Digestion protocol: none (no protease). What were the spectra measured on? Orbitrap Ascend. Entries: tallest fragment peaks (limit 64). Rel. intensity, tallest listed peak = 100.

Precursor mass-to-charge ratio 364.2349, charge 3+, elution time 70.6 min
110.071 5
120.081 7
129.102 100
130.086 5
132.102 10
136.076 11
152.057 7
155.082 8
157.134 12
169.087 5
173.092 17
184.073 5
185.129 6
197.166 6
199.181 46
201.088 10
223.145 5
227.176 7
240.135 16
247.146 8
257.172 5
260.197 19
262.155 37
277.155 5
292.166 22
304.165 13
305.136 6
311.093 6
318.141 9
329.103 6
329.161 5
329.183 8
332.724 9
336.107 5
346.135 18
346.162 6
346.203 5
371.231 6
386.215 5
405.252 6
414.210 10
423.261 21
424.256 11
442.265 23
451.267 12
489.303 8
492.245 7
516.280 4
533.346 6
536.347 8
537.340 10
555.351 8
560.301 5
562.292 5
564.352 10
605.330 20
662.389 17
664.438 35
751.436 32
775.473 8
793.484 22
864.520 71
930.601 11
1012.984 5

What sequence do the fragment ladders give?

Charge 3+ and m/z 364.2349 put the neutral mass of the precursor at 1089.683 Da.

Reading the y ions from the C-terminus, with water plus a proton (19.018) as the start:
y1 132.102: +113.084 = L/I
y2 260.197: +128.095 = K
y3 423.261: +163.064 = Y
y4 536.347: +113.086 = L/I
y5 664.438: +128.091 = K
y6 793.484: +129.046 = E
y7 864.520: +71.036 = A
Last y -> MH+ (whole peptide): 226.17 = perhaps L/I + L/I

The b ladder begins at 1.007 (a proton) and is read from the N-terminus:
b2 227.176: +226.169 = perhaps L/I + L/I
b 555.351: +328.175 = unidentified residues

Together the steps give <gap 226.169>AEKLYKL, with each open stretch written as its mass. Each L may be isoleucine.

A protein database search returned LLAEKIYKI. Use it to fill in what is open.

LL accounts for the 226.169 gap (calc. 226.168).
Its calculated mass is 1089.680 Da, and the precursor gives 1089.683.

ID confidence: near certain
Labelled peaks:
mz,ion
132.10,y1
136.08,immonium Y
199.18,a2
227.18,b2
260.20,y2
329.18,internal AEK
332.72,y5²⁺
371.23,internal EKI
405.25,y3-H2O
423.26,y3
442.27,internal LAEK
489.30,y8²⁺
533.35,internal KIYK
536.35,y4
537.34,b5-H2O
555.35,b5
664.44,y5
775.47,y6-H2O
793.48,y6
864.52,y7